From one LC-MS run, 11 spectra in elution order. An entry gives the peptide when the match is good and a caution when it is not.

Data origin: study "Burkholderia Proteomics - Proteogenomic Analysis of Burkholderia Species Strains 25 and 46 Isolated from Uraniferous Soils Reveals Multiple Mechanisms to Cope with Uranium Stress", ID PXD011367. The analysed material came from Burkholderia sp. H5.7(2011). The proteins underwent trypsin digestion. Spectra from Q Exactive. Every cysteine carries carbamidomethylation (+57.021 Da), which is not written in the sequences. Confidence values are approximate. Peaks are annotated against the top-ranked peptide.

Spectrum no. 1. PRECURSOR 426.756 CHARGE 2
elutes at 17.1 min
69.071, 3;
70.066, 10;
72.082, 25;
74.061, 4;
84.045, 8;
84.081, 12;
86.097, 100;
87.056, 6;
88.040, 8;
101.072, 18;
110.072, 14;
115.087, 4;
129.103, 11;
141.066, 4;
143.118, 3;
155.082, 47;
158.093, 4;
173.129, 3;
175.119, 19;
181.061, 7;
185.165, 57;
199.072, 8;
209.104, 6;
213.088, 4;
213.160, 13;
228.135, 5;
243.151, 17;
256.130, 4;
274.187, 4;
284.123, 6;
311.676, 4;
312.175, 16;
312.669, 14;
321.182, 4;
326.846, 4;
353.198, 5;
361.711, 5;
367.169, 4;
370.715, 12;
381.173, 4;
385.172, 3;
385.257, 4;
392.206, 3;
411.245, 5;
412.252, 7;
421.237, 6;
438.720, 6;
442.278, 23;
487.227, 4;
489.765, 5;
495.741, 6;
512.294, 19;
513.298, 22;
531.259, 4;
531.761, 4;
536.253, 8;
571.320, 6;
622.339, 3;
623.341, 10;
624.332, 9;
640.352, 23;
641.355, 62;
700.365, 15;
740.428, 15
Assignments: {"y1": 175.119, "y2": 274.187, "y3": 411.245, "y4": 512.294, "y5": 640.352, "b2": 213.160, "y1-NH3": 158.093, "y5-H2O": 622.339, "y5-H2O 2+": 311.676, "a2": 185.165, "int QTH": 367.169, "immonium V": 72.082, "immonium T": 74.061, "immonium Q-NH3": 84.045, "immonium L/I": 86.097, "immonium Q": 101.072, "immonium H": 110.072}
Peptide: IVQTHVR [highly likely]
Cleavages seen: 5 of 6

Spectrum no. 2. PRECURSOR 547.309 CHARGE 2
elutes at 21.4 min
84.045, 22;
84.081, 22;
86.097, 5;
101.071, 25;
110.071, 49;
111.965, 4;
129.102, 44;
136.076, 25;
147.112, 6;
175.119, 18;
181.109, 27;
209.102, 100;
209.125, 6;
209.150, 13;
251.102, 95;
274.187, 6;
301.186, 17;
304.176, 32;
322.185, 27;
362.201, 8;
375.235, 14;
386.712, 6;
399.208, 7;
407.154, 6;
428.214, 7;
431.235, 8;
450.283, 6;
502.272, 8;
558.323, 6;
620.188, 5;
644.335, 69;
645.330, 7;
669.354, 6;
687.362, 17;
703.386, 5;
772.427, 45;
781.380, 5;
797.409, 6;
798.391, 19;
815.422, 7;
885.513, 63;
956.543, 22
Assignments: {"y1": 175.119, "y2": 274.187, "y3": 375.235, "y6": 644.335, "y7": 772.427, "y7 2+": 386.712, "y8": 885.513, "y9": 956.543, "b2": 209.102, "b3": 322.185, "b4": 450.283, "b3-H2O": 304.176, "a2": 181.109, "immonium K-NH3": 84.081, "immonium L/I": 86.097, "immonium H": 110.071}
Peptide: HAIKPGDTVR [almost certain]
Cleavages seen: 7 of 9

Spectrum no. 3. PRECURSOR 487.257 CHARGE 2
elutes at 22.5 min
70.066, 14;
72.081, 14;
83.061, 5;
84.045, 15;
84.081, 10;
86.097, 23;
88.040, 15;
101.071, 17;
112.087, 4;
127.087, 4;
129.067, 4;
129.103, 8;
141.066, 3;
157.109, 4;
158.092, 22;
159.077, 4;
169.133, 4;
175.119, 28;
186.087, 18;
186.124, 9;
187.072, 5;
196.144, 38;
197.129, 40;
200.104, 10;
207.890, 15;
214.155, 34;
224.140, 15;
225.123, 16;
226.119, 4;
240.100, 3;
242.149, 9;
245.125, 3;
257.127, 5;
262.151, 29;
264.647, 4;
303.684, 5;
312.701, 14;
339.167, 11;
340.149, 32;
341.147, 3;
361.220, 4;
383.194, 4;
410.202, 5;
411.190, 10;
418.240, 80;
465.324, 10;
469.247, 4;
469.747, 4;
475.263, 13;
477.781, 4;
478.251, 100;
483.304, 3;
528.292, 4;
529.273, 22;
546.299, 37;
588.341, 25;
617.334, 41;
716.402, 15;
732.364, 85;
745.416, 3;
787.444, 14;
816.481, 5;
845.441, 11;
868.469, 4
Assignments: {"y1": 175.119, "y2": 262.151, "y3": 361.220, "y4": 418.240, "y5": 546.299, "y6": 617.334, "y7": 732.364, "y8": 845.441, "b2": 242.149, "y1-H2O": 157.109, "y1-NH3": 158.092, "y2-NH3": 245.125, "y5-H2O": 528.292, "y5-NH3": 529.273, "y5-H2O 2+": 264.647, "b2-H2O": 224.140, "b2-NH3": 225.123, "b3-H2O": 339.167, "b3-NH3": 340.149, "b4-H2O": 410.202, "b4-NH3": 411.190, "a1": 101.071, "a2": 214.155, "parent-H2O 2+": 478.251, "int DA-CO": 159.077, "int QG": 186.087, "int DA": 187.072, "int AQ": 200.104, "int AQG": 257.127, "immonium V": 72.081, "immonium Q-NH3": 84.045, "immonium L/I": 86.097, "immonium D": 88.040, "immonium R-NH3": 112.087}
Peptide: QLDAQGVSR [almost certain]
Cleavages seen: 8 of 8

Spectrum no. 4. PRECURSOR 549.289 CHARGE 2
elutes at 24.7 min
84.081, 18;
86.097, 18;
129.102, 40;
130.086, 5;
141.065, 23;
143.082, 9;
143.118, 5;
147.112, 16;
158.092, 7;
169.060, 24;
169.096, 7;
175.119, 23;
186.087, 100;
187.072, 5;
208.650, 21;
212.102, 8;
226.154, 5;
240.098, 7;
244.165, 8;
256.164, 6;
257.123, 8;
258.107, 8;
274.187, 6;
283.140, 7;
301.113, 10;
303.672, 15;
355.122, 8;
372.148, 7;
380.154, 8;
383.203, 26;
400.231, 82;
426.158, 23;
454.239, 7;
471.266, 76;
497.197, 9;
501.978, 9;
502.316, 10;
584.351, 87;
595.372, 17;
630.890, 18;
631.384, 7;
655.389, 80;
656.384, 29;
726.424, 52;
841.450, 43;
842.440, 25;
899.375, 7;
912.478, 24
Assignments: {"y1": 175.119, "y4": 400.231, "y5": 471.266, "y6": 584.351, "y7": 655.389, "y8": 726.424, "y9": 841.450, "y10": 912.478, "b2": 186.087, "b3": 257.123, "b4": 372.148, "y4-NH3": 383.203, "y5-NH3": 454.239, "b2-NH3": 169.060, "b3-NH3": 240.098, "b4-NH3": 355.122, "b5-NH3": 426.158, "b6-NH3": 497.197, "a2": 158.092, "int AA": 143.082, "int AP": 169.096, "int AD": 187.072, "int AAL": 256.164, "int ADA": 258.107, "int NAD": 301.113, "immonium L/I": 86.097}
Peptide: ANADAALAPAGR [almost certain]
Cleavages seen: 8 of 11

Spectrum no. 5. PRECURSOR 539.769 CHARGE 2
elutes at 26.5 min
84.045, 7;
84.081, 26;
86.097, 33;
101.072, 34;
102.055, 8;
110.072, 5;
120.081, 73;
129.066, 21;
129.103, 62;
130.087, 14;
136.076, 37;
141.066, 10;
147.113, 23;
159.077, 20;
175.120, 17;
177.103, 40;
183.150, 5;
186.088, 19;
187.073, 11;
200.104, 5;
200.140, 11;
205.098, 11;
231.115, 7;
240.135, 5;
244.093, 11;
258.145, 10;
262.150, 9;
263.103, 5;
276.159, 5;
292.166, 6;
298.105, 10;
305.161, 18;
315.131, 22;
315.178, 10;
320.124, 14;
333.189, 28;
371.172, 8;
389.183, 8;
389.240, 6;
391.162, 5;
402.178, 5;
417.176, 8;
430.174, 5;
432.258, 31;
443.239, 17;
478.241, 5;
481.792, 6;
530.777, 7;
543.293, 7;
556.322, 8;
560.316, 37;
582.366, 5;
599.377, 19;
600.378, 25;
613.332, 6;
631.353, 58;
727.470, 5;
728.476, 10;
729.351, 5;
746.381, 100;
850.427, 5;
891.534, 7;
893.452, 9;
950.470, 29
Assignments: {"y1": 175.120, "y2": 262.150, "y3": 333.189, "y4": 432.258, "y5": 560.316, "y6": 631.353, "y7": 746.381, "y8": 893.452, "y9": 950.470, "b2": 129.066, "b3": 186.088, "y3-H2O": 315.178, "y5-NH3": 543.293, "y7-NH3": 729.351, "b5-H2O": 430.174, "a2": 101.072, "int AS-H2O": 141.066, "int AS": 159.077, "int GF-CO": 177.103, "int DA": 187.073, "int AQ": 200.104, "int GF": 205.098, "int VAS-H2O": 240.135, "int VAS": 258.145, "int FD": 263.103, "int DAQ": 315.131, "int GFD": 320.124, "int AGFD": 391.162, "immonium Q-NH3": 84.045, "immonium F": 120.081}
Peptide: GAGFDAQVASR [almost certain]
Cleavages seen: 9 of 10

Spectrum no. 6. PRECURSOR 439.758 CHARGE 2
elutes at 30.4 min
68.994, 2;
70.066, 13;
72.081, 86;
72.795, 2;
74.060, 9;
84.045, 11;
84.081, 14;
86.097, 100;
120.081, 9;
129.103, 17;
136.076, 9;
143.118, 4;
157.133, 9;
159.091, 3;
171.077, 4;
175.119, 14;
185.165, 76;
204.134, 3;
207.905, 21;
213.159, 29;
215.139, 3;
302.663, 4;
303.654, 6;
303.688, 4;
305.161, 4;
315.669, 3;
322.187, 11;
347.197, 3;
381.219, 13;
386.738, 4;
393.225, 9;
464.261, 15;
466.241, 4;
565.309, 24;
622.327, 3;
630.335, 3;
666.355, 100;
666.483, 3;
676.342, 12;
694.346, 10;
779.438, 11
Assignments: {"y1": 175.119, "y2": 322.187, "y3": 393.225, "y4": 464.261, "y5": 565.309, "y6": 666.355, "y7": 779.438, "b2": 213.159, "y2-NH3": 305.161, "y7-H2O 2+": 381.219, "a2": 185.165, "int LT": 215.139, "immonium V": 72.081, "immonium T": 74.060, "immonium L/I": 86.097, "immonium F": 120.081}
Peptide: VLTTAAFR [almost certain]
Cleavages seen: 7 of 7

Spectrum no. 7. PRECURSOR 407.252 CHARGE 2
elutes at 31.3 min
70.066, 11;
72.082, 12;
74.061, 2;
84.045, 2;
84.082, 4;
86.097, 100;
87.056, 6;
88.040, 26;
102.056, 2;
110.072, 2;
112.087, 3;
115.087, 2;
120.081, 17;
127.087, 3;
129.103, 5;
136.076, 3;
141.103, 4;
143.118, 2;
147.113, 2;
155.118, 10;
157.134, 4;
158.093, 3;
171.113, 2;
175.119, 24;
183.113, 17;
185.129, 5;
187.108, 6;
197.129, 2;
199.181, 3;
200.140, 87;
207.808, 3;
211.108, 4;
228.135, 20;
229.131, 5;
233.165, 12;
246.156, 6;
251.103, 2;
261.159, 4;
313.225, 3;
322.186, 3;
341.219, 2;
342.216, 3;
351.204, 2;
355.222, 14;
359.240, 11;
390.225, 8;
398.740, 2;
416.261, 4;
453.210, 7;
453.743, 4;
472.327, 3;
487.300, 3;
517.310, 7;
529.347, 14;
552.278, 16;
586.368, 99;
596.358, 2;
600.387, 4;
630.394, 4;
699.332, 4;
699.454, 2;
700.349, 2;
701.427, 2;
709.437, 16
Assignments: {"y1": 175.119, "y2": 246.156, "y3": 359.240, "y4": 472.327, "y5": 529.347, "y6": 586.368, "y7": 699.454, "b2": 228.135, "y1-NH3": 158.093, "y2-NH3": 229.131, "y3-NH3": 342.216, "b2-NH3": 211.108, "a1": 87.056, "a2": 200.140, "parent-NH3 2+": 398.740, "int LG-CO": 143.118, "int LG": 171.113, "int LGGL": 341.219, "immonium L/I": 86.097, "immonium R-NH3": 112.087}
Peptide: NLGGLIAR [almost certain]
Cleavages seen: 7 of 7
Probable co-eluting peptide: LAITGAIR (2+, m/z 407.76): b2 185.129, y4 416.261, y5 517.310, y6 630.394, y7 701.427

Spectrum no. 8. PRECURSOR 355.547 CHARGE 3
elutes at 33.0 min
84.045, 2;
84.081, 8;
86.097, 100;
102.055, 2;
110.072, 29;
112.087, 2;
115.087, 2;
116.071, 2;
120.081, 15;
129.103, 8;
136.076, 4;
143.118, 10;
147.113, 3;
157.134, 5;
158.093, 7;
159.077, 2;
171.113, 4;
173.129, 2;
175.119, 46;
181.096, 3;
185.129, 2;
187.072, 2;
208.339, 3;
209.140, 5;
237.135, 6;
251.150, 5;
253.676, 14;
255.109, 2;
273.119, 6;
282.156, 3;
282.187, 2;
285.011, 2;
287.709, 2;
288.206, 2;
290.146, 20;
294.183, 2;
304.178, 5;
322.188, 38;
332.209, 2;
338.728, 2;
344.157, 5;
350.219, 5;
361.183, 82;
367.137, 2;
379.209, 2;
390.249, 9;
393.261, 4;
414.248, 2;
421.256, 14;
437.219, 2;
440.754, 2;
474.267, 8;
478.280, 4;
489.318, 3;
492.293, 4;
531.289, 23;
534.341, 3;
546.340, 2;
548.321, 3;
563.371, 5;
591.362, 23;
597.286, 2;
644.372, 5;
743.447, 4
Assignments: {"y1": 175.119, "y2": 290.146, "y3": 361.183, "y3 2+": 181.096, "y4": 474.267, "y5": 531.289, "y6": 644.372, "y7": 743.447, "y8 2+": 440.754, "b2": 185.129, "b3": 322.188, "b4": 421.256, "b5": 534.341, "b6": 591.362, "y1-NH3": 158.093, "y2-NH3": 273.119, "y3-NH3": 344.157, "b3-H2O": 304.178, "a2": 157.134, "a4": 393.261, "a6": 563.371, "int LG-CO": 143.118, "int AD-CO": 159.077, "int LG": 171.113, "int AD": 187.072, "int HV-CO": 209.140, "int HV": 237.135, "int LH": 251.150, "int LHV": 350.219, "immonium L/I": 86.097, "immonium H": 110.072, "immonium R-NH3": 112.087}
Peptide: ALHVLGLADR [almost certain]
Cleavages seen: 8 of 9

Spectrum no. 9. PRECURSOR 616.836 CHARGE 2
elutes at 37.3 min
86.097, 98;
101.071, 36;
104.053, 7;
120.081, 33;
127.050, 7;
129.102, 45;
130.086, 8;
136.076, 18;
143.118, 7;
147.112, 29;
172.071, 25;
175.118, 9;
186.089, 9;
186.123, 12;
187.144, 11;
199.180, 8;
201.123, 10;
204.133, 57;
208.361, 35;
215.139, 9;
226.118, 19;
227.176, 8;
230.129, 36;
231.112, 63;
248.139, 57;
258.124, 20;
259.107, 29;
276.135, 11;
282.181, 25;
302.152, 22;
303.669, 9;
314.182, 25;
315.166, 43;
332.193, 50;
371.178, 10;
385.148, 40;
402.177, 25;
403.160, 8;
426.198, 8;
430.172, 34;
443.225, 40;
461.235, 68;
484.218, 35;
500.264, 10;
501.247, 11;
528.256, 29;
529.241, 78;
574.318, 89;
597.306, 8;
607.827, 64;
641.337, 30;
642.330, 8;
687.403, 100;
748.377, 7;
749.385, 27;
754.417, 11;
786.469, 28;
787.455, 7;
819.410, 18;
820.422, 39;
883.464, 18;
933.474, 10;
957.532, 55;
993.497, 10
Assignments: {"y1": 147.112, "y2": 204.133, "y3": 332.193, "y4": 461.235, "y5": 574.318, "y6": 687.403, "y7": 786.469, "y9": 957.532, "b2": 276.135, "y1-H2O": 129.102, "y1-NH3": 130.086, "y2-H2O": 186.123, "y3-H2O": 314.182, "y3-NH3": 315.166, "y4-H2O": 443.225, "b2-H2O": 258.124, "b2-NH3": 259.107, "b4-NH3": 430.172, "b5-H2O": 528.256, "b5-NH3": 529.241, "b6-H2O": 641.337, "b7-H2O": 754.417, "b8-H2O": 883.464, "a1": 101.071, "a2": 248.139, "parent-H2O 2+": 607.827, "int GN": 172.071, "int LL-CO": 199.180, "int LL": 227.176, "immonium L/I": 86.097, "immonium F": 120.081}
Peptide: QFGNVLLEQGK [almost certain]
Cleavages seen: 8 of 10

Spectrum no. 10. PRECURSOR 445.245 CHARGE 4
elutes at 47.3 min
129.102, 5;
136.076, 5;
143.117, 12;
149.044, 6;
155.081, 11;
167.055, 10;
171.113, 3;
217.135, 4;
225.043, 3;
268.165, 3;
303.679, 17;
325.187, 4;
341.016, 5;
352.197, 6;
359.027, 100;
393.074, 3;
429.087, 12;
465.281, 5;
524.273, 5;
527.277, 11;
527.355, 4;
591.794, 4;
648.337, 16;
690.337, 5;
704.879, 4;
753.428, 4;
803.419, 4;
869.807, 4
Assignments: {"y6": 753.428, "y8 2+": 527.277, "y9 2+": 591.794, "y10 2+": 648.337, "y11 2+": 704.879, "y1-H2O": 129.102, "b4-H2O": 352.197, "b5-H2O": 465.281, "immonium Y": 136.076}
Peptide: QAAVILEHYLEQVHK [highly likely]
Cleavages seen: 5 of 14

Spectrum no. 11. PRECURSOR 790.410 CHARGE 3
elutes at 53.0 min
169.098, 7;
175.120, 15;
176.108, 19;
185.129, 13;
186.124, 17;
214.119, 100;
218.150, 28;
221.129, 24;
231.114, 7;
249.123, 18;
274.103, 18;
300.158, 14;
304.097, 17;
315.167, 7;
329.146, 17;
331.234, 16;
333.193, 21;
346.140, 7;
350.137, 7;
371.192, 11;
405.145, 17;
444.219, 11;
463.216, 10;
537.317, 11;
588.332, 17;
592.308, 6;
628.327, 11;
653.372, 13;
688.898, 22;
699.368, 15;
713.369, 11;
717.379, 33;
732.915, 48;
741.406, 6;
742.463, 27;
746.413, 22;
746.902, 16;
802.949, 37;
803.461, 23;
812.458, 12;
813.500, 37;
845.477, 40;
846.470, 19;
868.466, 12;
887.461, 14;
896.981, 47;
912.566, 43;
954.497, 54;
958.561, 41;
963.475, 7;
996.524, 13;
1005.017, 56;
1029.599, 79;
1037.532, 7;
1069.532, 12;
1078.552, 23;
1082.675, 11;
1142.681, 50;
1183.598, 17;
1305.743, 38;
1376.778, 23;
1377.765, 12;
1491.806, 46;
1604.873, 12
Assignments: {"y2": 218.150, "y3": 331.234, "y5": 588.332, "y6": 717.379, "y7": 845.477, "y8": 958.561, "y9": 1029.599, "y10": 1142.681, "y11": 1305.743, "y11 2+": 653.372, "y12": 1376.778, "y12 2+": 688.898, "y13": 1491.806, "y13 2+": 746.413, "y14": 1604.873, "y14 2+": 802.949, "y15 2+": 868.466, "y16 2+": 896.981, "y17 2+": 954.497, "y18 2+": 1005.017, "y19 2+": 1078.552, "b3": 214.119, "y6-H2O": 699.368, "b5-H2O": 444.219, "a3": 186.124, "int LA": 185.129, "int FT-CO": 221.129, "int FT-H2O": 231.114, "int FT": 249.123, "int TDG": 274.103, "int IDA": 300.158, "int DGM": 304.097, "int DAY": 350.137, "int QEL": 371.192, "int TDGM": 405.145, "int VFTD": 463.216}
Peptide: GGVFTDGMIDAYLALKEQELAK [about even]; or GGVFTDGMLDAYLALKEQELAK [about even]